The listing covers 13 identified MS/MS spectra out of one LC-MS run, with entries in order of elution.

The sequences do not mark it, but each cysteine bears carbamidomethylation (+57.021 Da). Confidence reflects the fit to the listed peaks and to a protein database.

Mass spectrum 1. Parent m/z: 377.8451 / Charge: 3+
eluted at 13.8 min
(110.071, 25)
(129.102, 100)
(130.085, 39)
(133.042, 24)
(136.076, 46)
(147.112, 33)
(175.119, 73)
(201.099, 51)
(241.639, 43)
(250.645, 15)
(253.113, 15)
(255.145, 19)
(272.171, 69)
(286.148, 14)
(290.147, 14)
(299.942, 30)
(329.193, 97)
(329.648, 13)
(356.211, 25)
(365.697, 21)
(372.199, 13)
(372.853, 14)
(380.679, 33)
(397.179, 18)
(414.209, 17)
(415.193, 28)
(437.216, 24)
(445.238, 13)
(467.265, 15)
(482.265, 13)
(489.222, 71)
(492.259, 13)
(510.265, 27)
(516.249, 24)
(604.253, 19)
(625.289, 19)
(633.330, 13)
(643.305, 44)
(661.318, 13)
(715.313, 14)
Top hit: EREIDCGPR
Estimated confidence: very strong
Fragment matches: 133.042 imm C(cam), 175.119 y1+, 255.145 y2-NH3+, 272.171 y2+, 286.148 b2+, 329.193 y3+, 397.179 b3-H2O+, 415.193 b3+, 489.222 y4+, 510.265 b4-H2O+, 604.253 y5+, 625.289 b5-H2O+, 643.305 b5+

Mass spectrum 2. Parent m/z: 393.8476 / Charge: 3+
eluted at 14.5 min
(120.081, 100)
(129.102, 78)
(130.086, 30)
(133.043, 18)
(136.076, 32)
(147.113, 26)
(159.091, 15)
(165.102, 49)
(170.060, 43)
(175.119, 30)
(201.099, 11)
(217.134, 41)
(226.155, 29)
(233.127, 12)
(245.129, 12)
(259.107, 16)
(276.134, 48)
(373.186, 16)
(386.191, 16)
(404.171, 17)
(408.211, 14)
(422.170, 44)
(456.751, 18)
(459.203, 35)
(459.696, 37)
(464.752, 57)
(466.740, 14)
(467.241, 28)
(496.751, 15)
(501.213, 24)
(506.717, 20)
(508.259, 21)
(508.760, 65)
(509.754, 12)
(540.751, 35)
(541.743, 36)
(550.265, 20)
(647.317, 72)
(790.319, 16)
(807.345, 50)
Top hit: PFQCPKCDK
Estimated confidence: very strong
Fragment matches: 120.081 imm F, 129.102 y1-H2O+, 130.086 y1-NH3+, 133.043 imm C(cam), 147.113 y1+, 217.134 a2+, 226.155 int PK, 245.129 b2+, 276.134 int FQ, 373.186 b3+, 404.171 y6++, 422.170 y3+, 459.203 y7-H2O++, 459.696 b7++, 501.213 int PKCD, 541.743 y8++, 550.265 y4+, 647.317 y5+, 790.319 y6-NH3+, 807.345 y6+

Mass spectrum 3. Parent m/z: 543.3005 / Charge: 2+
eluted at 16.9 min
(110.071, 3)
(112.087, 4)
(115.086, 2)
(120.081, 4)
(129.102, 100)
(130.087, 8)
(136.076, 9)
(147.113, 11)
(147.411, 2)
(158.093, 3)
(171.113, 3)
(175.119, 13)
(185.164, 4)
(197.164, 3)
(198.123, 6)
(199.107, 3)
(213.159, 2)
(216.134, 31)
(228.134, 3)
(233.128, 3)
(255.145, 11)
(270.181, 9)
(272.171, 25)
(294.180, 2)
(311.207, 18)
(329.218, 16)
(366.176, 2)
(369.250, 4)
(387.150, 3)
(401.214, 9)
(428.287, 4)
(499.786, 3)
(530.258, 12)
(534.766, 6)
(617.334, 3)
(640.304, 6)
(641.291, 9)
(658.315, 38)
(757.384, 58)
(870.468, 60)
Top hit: SKLVQEEPR
Estimated confidence: very strong
Fragment matches: 112.087 imm R-NH3, 158.093 y1-NH3+, 175.119 y1+, 185.164 int LV-CO, 198.123 b2-H2O+, 199.107 b2-NH3+, 213.159 int LV, 216.134 b2+, 228.134 int VQ, 255.145 y2-NH3+, 272.171 y2+, 311.207 b3-H2O+, 329.218 b3+, 387.150 int QEE, 401.214 y3+, 428.287 b4+, 499.786 y8++, 530.258 y4+, 640.304 y5-H2O+, 641.291 y5-NH3+, 658.315 y5+, 757.384 y6+, 870.468 y7+

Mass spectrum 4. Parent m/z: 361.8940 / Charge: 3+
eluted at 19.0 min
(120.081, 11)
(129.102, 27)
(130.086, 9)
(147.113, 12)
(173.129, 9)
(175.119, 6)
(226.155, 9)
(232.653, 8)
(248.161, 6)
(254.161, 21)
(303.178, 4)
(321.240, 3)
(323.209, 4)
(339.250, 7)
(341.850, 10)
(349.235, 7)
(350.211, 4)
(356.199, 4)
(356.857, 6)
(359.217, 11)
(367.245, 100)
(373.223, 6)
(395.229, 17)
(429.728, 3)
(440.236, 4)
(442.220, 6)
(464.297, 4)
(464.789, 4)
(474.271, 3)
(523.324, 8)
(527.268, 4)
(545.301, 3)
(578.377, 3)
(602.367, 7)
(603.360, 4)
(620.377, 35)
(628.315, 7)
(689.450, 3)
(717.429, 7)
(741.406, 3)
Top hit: RPLPPKFTK
Estimated confidence: very strong
Fragment matches: 120.081 imm F, 129.102 y1-H2O+, 130.086 y1-NH3+, 147.113 y1+, 175.119 b3-H2O++, 226.155 int PK, 232.653 b4++, 248.161 y2+, 254.161 b2+, 323.209 int PPK, 339.250 a3+, 349.235 b3-H2O+, 350.211 y6-H2O++, 359.217 y6++, 367.245 b3+, 373.223 int PKF, 395.229 y3+, 464.297 b4+, 474.271 int PKFT, 523.324 y4+, 602.367 y5-H2O+, 620.377 y5+, 689.450 b6+, 717.429 y6+

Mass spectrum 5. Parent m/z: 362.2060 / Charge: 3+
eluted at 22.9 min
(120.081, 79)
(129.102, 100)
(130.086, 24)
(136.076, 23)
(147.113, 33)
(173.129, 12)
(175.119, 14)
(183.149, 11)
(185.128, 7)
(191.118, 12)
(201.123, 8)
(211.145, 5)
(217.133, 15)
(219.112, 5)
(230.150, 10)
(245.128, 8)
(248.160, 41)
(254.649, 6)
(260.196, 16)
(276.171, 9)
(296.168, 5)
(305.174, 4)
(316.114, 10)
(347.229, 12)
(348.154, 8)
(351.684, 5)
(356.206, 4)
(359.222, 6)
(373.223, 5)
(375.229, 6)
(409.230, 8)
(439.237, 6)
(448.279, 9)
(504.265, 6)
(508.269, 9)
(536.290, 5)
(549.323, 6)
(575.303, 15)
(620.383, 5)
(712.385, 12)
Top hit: PFKYTTVTK
Estimated confidence: very strong
Fragment matches: 120.081 imm F, 129.102 y1-H2O+, 130.086 y1-NH3+, 136.076 imm Y, 147.113 y1+, 173.129 int TV-CO, 201.123 int TV, 217.133 a2+, 230.150 y2-H2O+, 245.128 b2+, 248.160 y2+, 276.171 int FK, 347.229 y3+, 356.206 p-H2O+++, 373.223 b3+, 439.237 int FKY, 448.279 y4+, 536.290 b4+, 549.323 y5+, 712.385 y6+

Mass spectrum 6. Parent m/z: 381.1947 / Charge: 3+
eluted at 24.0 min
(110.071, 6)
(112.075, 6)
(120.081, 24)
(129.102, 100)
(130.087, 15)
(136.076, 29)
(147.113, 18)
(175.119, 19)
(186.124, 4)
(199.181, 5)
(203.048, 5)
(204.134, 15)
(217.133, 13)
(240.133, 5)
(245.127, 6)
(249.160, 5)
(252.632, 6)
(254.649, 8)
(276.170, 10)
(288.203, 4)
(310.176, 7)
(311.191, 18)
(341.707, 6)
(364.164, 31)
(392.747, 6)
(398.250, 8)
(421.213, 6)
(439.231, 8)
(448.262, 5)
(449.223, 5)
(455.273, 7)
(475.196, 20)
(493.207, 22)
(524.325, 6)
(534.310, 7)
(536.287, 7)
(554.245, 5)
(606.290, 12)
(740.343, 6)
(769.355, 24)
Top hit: PFKYIECGK
Estimated confidence: very strong
Fragment matches: 120.081 imm F, 129.102 y1-H2O+, 130.087 y1-NH3+, 136.076 imm Y, 147.113 y1+, 186.124 y2-H2O+, 204.134 y2+, 217.133 a2+, 245.127 b2+, 276.170 int FK, 364.164 y3+, 439.231 int FKY, 475.196 y4-H2O+, 493.207 y4+, 536.287 b4+, 606.290 y5+, 769.355 y6+

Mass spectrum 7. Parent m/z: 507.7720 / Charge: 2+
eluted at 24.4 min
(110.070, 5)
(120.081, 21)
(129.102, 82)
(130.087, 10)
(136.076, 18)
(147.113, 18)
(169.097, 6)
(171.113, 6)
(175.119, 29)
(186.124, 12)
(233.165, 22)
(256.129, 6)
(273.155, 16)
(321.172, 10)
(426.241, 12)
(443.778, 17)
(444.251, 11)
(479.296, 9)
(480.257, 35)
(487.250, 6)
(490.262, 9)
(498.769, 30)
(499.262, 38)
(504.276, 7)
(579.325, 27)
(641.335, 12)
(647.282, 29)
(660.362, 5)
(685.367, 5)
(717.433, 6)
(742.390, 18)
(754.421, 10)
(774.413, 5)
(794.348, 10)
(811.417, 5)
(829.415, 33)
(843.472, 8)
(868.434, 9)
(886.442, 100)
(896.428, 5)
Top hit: KGSYVSAFR
Estimated confidence: very strong
Fragment matches: 120.081 imm F, 136.076 imm Y, 169.097 b2-NH3+, 175.119 y1+, 186.124 b2+, 256.129 b3-NH3+, 273.155 b3+, 480.257 y4+, 498.769 p-H2O++, 499.262 p-NH3++, 579.325 y5+, 742.390 y6+, 811.417 y7-H2O+, 829.415 y7+, 868.434 y8-H2O+, 886.442 y8+

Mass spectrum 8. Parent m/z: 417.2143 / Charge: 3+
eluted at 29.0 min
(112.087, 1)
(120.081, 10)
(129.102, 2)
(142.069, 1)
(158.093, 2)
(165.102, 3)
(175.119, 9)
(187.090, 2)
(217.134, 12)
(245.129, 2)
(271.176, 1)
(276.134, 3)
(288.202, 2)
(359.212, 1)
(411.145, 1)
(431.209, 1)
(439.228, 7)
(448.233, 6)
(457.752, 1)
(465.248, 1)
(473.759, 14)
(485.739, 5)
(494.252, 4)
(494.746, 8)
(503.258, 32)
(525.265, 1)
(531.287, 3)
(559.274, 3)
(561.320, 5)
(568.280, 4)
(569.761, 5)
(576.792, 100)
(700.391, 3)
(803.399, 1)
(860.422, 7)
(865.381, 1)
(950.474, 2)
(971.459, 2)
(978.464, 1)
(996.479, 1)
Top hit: PFQCRICLR
Estimated confidence: very strong
Fragment matches: 112.087 imm R-NH3, 120.081 imm F, 158.093 y1-NH3+, 175.119 y1+, 217.134 a2+, 245.129 b2+, 271.176 y2-NH3+, 276.134 int FQ, 288.202 y2+, 359.212 y5++, 431.209 y3-NH3+, 439.228 y6++, 448.233 y3+, 494.746 y7-NH3++, 503.258 y7++, 561.320 y4+, 568.280 y8-NH3++, 576.792 y8++, 700.391 y5-NH3+, 860.422 y6-NH3+

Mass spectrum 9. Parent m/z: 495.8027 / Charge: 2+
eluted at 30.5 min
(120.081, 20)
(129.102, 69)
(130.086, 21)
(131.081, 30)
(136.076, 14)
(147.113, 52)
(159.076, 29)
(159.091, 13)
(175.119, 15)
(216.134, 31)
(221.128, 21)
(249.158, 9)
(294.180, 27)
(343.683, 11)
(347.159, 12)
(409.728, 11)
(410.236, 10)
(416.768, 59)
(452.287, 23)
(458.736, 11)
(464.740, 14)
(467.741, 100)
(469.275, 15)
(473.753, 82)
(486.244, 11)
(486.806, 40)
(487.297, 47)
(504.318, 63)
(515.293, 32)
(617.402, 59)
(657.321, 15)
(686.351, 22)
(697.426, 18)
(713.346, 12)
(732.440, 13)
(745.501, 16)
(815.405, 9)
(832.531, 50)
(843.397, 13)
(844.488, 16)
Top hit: SASKIPLFK
Estimated confidence: very strong
Fragment matches: 120.081 imm F, 129.102 y1-H2O+, 130.086 y1-NH3+, 131.081 a2+, 147.113 y1+, 159.076 b2+, 216.134 int SK, 294.180 y2+, 416.768 y7++, 452.287 y8++, 469.275 b5-H2O+, 504.318 y4+, 617.402 y5+, 697.426 b7+, 745.501 y6+, 832.531 y7+, 844.488 b8+

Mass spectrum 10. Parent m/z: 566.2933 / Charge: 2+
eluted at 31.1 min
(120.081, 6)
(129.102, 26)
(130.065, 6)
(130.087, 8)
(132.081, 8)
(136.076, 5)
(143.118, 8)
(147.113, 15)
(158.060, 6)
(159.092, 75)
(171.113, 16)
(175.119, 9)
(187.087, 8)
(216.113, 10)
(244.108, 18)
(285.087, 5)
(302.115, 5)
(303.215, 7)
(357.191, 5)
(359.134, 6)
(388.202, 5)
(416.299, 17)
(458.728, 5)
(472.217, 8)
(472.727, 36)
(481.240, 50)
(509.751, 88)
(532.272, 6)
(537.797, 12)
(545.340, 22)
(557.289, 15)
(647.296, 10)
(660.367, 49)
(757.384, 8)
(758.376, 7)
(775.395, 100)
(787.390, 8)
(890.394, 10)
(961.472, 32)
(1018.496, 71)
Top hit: LGWDDELRK
Estimated confidence: very strong
Fragment matches: 129.102 y1-H2O+, 130.087 y1-NH3+, 143.118 a2+, 147.113 y1+, 159.092 imm W, 171.113 b2+, 216.113 int GW-CO, 244.108 int GW, 302.115 int WD, 303.215 y2+, 357.191 b3+, 359.134 int GWD, 388.202 y6++, 416.299 y3+, 472.217 b4+, 472.727 y7-NH3++, 481.240 y7++, 509.751 y8++, 545.340 y4+, 557.289 p-H2O++, 660.367 y5+, 757.384 y6-H2O+, 775.395 y6+, 961.472 y7+, 1018.496 y8+

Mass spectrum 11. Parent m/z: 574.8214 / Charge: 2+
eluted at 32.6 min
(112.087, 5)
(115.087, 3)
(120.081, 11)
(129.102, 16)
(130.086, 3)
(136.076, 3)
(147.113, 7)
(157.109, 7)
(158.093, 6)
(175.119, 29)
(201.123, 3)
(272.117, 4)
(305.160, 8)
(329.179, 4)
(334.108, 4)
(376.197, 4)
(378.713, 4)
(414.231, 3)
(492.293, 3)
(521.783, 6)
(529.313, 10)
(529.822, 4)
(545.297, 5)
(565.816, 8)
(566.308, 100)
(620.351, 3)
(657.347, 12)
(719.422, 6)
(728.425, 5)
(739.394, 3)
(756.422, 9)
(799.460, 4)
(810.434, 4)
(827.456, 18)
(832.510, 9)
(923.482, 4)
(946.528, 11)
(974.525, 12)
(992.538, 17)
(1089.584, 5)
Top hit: RCLVQVAFR
Estimated confidence: very strong
Fragment matches: 112.087 imm R-NH3, 120.081 imm F, 157.109 y1-H2O+, 158.093 y1-NH3+, 175.119 y1+, 305.160 y2-NH3+, 329.179 b5++, 376.197 y3-NH3+, 378.713 b6++, 414.231 b7++, 492.293 y4+, 565.816 p-H2O++, 566.308 p-NH3++, 620.351 y5+, 657.347 b5+, 719.422 y6+, 728.425 a6+, 739.394 b6-NH3+, 756.422 b6+, 799.460 a7+, 810.434 b7-NH3+, 827.456 b7+, 832.510 y7+, 946.528 a8+, 974.525 b8+, 992.538 y8+

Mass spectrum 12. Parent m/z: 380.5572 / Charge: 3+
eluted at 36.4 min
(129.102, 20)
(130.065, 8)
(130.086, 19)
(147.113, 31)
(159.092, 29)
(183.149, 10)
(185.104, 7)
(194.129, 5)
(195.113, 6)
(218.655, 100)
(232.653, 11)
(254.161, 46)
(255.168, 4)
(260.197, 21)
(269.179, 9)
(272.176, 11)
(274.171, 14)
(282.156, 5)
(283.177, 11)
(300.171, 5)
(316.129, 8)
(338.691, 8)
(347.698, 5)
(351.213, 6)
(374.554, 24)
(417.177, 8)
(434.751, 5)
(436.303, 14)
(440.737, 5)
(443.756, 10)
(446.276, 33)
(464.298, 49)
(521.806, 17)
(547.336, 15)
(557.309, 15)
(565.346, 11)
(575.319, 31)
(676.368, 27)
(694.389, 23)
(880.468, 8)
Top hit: PRPLTEWLK
Estimated confidence: very strong
Fragment matches: 129.102 y1-H2O+, 130.086 y1-NH3+, 147.113 y1+, 159.092 imm W, 232.653 b4++, 254.161 b2+, 260.197 y2+, 272.176 int WL-CO, 274.171 b5-H2O++, 283.177 b5++, 300.171 int WL, 316.129 int EW, 338.691 y5++, 347.698 b6++, 351.213 b3+, 374.554 p-H2O+++, 417.177 int TEW, 434.751 y7-H2O++, 436.303 a4+, 440.737 b7++, 443.756 y7++, 446.276 y3+, 464.298 b4+, 521.806 y8++, 547.336 b5-H2O+, 557.309 y4-H2O+, 565.346 b5+, 575.319 y4+, 676.368 y5+, 694.389 b6+, 880.468 b7+

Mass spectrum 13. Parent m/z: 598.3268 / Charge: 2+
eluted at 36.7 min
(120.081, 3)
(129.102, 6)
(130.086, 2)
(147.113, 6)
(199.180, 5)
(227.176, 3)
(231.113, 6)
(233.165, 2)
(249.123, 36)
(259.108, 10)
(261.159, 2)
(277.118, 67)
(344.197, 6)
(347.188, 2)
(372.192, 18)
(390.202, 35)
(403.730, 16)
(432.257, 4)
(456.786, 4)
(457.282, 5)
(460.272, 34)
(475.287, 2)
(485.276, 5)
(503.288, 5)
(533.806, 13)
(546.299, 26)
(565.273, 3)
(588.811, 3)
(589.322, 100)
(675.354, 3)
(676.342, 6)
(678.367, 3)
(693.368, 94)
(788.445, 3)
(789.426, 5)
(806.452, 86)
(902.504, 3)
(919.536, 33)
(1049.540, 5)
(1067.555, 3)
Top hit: EFIIFNREK
Estimated confidence: very strong
Fragment matches: 120.081 imm F, 129.102 y1-H2O+, 130.086 y1-NH3+, 147.113 y1+, 199.180 int II-CO, 227.176 int II, 233.165 int FI-CO, 249.123 a2+, 259.108 b2-H2O+, 261.159 int FI, 277.118 b2+, 347.188 y5++, 372.192 b3-H2O+, 390.202 b3+, 403.730 y6++, 432.257 y3+, 460.272 y7++, 485.276 b4-H2O+, 503.288 b4+, 533.806 y8++, 546.299 y4+, 589.322 p-H2O++, 675.354 y5-H2O+, 676.342 y5-NH3+, 693.368 y5+, 788.445 y6-H2O+, 789.426 y6-NH3+, 806.452 y6+, 919.536 y7+, 1049.540 b8+

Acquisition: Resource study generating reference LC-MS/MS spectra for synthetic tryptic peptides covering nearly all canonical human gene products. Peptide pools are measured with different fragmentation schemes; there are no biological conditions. Sample details: run type: standard. MS2 fragmentation method: HCD. These are synthetic peptides, not a digest.